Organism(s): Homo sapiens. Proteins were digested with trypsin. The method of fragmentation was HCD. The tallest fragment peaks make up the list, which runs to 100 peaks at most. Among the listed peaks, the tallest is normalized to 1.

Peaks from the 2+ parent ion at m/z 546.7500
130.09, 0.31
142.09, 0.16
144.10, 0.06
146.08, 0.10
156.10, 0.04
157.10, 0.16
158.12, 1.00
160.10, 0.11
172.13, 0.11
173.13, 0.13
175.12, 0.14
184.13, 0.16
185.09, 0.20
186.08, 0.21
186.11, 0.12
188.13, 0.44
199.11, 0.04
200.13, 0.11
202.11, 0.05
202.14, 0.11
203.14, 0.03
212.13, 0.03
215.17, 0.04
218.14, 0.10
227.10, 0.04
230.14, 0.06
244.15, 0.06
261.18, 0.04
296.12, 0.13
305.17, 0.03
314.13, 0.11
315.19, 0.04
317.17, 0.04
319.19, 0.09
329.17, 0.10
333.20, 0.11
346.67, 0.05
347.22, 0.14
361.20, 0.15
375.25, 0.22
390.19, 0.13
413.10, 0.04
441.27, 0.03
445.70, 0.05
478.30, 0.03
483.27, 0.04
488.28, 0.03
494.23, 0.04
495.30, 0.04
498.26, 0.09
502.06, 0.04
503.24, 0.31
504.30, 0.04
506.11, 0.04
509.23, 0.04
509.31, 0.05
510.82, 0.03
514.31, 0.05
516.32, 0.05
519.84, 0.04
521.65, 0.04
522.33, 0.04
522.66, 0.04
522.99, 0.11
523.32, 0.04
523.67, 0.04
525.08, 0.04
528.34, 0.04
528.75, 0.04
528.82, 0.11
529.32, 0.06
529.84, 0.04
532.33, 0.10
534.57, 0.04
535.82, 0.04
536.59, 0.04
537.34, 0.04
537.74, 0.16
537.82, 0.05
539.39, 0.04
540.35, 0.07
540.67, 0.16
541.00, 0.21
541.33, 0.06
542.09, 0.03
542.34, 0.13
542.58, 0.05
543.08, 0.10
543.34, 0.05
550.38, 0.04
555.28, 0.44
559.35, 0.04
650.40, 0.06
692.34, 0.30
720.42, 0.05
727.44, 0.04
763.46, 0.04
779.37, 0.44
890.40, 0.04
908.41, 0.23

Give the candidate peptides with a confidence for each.
1. SPESHGHWR 0.99

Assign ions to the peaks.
{"a2": 157.10, "y1": 175.12, "b2": 185.09, "b3-H2O": 296.12, "b3": 314.13, "y5++": 346.67, "y2": 361.20, "y6++": 390.19, "y7-H2O++": 445.70, "y8-H2O++": 494.23, "y3": 498.26, "y8++": 503.24, "precursor-H2O++": 537.74, "y4": 555.28, "y5": 692.34, "y6": 779.37, "y7-H2O": 890.40, "y7": 908.41}

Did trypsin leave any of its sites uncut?
Zero.